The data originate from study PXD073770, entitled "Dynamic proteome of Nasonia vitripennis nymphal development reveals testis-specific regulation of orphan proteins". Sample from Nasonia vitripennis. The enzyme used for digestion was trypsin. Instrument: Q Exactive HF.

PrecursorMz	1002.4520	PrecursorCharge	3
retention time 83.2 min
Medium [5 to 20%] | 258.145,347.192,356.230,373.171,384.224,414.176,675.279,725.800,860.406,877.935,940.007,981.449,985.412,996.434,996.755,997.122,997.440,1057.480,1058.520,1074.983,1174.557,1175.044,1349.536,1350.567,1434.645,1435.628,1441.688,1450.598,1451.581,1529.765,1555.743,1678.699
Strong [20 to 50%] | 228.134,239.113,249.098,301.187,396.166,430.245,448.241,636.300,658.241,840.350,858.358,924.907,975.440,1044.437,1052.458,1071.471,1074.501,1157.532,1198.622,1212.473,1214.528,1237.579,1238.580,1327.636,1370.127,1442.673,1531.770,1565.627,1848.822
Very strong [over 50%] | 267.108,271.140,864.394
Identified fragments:
* 347.192 = y(3)
* 448.241 = y(4)
* 636.300 = y(6)
* 864.394 = y(8)
* 1052.458 = y(10)
* 1212.473 = y(11)
* 1349.536 = y(12)
* 675.279 = y(12) 2+
* 1450.598 = y(13)
* 725.800 = y(13) 2+
* 1565.627 = y(14)
* 1678.699 = y(15)
* 1848.822 = y(17)
* 924.907 = y(17) 2+
* 981.449 = y(18) 2+
* 1074.501 = y(19) 2+
* 1174.557 = y(21) 2+
* 1370.127 = y(24) 2+
* 1434.645 = y(25) 2+
* 267.108 = b(2)
* 414.176 = b(3)
* 658.241 = b(5)
* 858.358 = b(7)
* 1044.437 = b(8)
* 1157.532 = b(9)
* 1214.528 = b(10)
* 1327.636 = b(11)
* 1555.743 = b(13)
* 1071.471 = b(18) 2+
* 258.145 = y(2)-H2O
* 249.098 = b(2)-H2O
* 396.166 = b(3)-H2O
* 840.350 = b(7)-H2O
* 239.113 = a(2)
* 996.434 = parent-H2O 3+
* 996.755 = parent-NH3 3+
ID: HEFEDSLWLGLLDTHC(cam)GMPMGMTAEK
Assignment confidence: high
Modifications: carbamidomethylation on C16 | Calculated monoisotopic mass: 3004.3228 Da | Precursor mass error: +3.8 ppm | Share of listed intensity explained: 64% | Bonds covered: 18 of 25 | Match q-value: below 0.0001 | Protein: Uncharacterized protein (100115937, A0A7M7GG25) | Measured neutral mass: 3004.334 Da